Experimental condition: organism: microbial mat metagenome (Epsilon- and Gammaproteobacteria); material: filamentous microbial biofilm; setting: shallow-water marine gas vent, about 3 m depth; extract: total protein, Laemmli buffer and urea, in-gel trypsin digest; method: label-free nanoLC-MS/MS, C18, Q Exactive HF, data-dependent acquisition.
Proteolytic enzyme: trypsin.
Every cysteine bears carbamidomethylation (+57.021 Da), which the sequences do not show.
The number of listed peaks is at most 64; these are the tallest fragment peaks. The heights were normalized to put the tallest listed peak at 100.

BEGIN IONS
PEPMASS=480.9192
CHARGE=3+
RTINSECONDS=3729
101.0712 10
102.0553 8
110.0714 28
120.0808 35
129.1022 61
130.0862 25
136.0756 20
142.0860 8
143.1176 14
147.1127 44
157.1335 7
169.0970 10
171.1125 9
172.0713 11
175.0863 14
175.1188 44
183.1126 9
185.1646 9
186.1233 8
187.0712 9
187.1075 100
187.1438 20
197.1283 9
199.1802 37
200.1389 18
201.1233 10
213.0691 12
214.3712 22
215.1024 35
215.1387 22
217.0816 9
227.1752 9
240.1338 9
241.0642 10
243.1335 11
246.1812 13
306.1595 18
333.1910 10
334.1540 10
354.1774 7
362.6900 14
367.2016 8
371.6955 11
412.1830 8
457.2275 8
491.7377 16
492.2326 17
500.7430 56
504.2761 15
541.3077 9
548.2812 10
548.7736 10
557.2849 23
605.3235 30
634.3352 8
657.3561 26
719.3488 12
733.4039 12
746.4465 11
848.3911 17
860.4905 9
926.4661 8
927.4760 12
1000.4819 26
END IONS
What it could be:
* DVIISGNHTTIDR - 0.99
Modified residues: none | Molecular formula: C60H101N19O22 | Intensity explained: 39% | Bonds covered: 8 of 12 | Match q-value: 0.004 | Termini: one end was not made by the enzyme
Fragment assignments:
mz,ion
175.12,y1
504.28,y4
605.32,y5
371.70,y6 2+
457.23,y8 2+
1000.48,y9
500.74,y9 2+
557.28,y10 2+
215.10,b2
362.69,y6-H2O 2+
491.74,y9-H2O 2+
492.23,y9-NH3 2+
548.28,y10-H2O 2+
548.77,y10-NH3 2+
187.11,a2
110.07,imm H